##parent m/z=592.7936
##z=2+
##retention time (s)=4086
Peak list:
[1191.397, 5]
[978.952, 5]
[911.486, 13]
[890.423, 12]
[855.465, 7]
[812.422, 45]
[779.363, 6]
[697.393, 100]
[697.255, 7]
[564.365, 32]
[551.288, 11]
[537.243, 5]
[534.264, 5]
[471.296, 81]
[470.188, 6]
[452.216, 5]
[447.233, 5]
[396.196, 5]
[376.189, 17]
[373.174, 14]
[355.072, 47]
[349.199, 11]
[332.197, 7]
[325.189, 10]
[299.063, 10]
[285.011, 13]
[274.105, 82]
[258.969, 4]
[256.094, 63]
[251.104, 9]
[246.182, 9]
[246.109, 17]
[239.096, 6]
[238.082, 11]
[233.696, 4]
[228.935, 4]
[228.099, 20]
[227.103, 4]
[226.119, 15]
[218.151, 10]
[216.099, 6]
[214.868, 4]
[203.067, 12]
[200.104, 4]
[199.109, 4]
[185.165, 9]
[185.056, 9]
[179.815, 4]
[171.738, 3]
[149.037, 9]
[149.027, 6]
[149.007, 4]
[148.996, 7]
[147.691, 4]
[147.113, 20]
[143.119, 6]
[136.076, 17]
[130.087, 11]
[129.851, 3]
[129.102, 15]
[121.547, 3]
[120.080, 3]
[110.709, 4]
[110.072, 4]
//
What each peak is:
y1 +K	147.113
y2 +V	246.182
y4 +PQ	471.296
y6 +PE	697.393
y6++	349.199
y7 +D	812.422
y8 +V	911.486
b2 +[Formyl]-SS	203.067
b3 +A	274.105
b4 +V	373.174
y1-H2O	129.102
y1-NH3	130.087
b2-H2O	185.056
b3-H2O	256.094
b5-H2O	470.188
a3	246.109
int. PE-CO	199.109
int. PQ	226.119
int. PE	227.103
int. PQV	325.189
int. PEPQ	452.216
int. PEPQV	551.288
Assignment: [Formyl]-SSAVDPEPQVK
Probability correct: 70%
Close rivals: S[Formyl]SAVDPEPQVK (confidence 10%); SS[Formyl]AVDPEPQVK (confidence 10%)
Taxon: Homo sapiens
Neutral mass: 1183.573 Da

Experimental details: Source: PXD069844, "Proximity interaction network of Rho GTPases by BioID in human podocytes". Sampled organism(s): Homo sapiens. Experimental condition: material: immortalized podocytes, streptavidin pulldown; treatment: BioID bait Rac1; genotype: wild type. The peptides come from proteins digested with trypsin. Data were collected on Orbitrap Fusion.